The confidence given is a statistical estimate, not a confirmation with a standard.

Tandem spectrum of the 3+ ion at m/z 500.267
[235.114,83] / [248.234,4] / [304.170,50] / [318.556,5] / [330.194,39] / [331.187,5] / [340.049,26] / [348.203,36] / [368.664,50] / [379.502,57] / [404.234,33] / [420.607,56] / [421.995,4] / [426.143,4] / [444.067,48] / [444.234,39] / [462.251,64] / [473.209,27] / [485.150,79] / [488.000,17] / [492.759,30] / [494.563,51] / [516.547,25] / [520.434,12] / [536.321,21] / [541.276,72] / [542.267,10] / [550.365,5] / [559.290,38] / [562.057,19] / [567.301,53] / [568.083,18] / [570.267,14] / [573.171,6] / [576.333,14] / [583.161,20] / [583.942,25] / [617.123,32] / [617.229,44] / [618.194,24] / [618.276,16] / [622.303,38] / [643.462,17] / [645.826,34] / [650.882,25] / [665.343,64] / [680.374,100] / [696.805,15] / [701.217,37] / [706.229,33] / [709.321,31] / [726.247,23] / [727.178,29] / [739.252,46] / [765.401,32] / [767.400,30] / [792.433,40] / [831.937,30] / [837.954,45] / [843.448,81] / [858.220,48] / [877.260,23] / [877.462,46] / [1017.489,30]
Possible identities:
* HPINPPYLYTQR (confidence 90%)
PTMs: none
Chemical formula: C70H103N19O18
Calculated mass: 1497.7728 Da
Matched intensity: 21%
Neutral mass: 1497.779 Da
Peak identities:
[235.114,83] [unknown] / [248.234,4] [unknown] / [304.170,50] [unknown] / [318.556,5] [unknown] / [330.194,39] [b3-H2O] / [331.187,5] [unknown] / [340.049,26] [unknown] / [348.203,36] [b3] / [368.664,50] [unknown] / [379.502,57] [unknown] / [404.234,33] [unknown] / [420.607,56] [unknown] / [421.995,4] [unknown] / [426.143,4] [unknown] / [444.067,48] [unknown] / [444.234,39] [b4-H2O] / [462.251,64] [b4] / [473.209,27] [unknown] / [485.150,79] [unknown] / [488.000,17] [unknown] / [492.759,30] [unknown] / [494.563,51] [unknown] / [516.547,25] [unknown] / [520.434,12] [unknown] / [536.321,21] [unknown] / [541.276,72] [unknown] / [542.267,10] [b5-NH3] / [550.365,5] [unknown] / [559.290,38] [b5] / [562.057,19] [unknown] / [567.301,53] [y9-H2O++] / [568.083,18] [unknown] / [570.267,14] [unknown] / [573.171,6] [unknown] / [576.333,14] [unknown] / [583.161,20] [unknown] / [583.942,25] [unknown] / [617.123,32] [unknown] / [617.229,44] [unknown] / [618.194,24] [unknown] / [618.276,16] [unknown] / [622.303,38] [unknown] / [643.462,17] [unknown] / [645.826,34] [unknown] / [650.882,25] [unknown] / [665.343,64] [unknown] / [680.374,100] [y5] / [696.805,15] [unknown] / [701.217,37] [unknown] / [706.229,33] [unknown] / [709.321,31] [unknown] / [726.247,23] [unknown] / [727.178,29] [unknown] / [739.252,46] [unknown] / [765.401,32] [unknown] / [767.400,30] [unknown] / [792.433,40] [unknown] / [831.937,30] [unknown] / [837.954,45] [unknown] / [843.448,81] [y6] / [858.220,48] [unknown] / [877.260,23] [unknown] / [877.462,46] [unknown] / [1017.489,30] [unknown]

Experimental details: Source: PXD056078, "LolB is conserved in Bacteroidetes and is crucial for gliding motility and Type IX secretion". The specimen is from Flavobacterium johnsoniae. The digestion used trypsin. Instrument used: timsTOF Pro.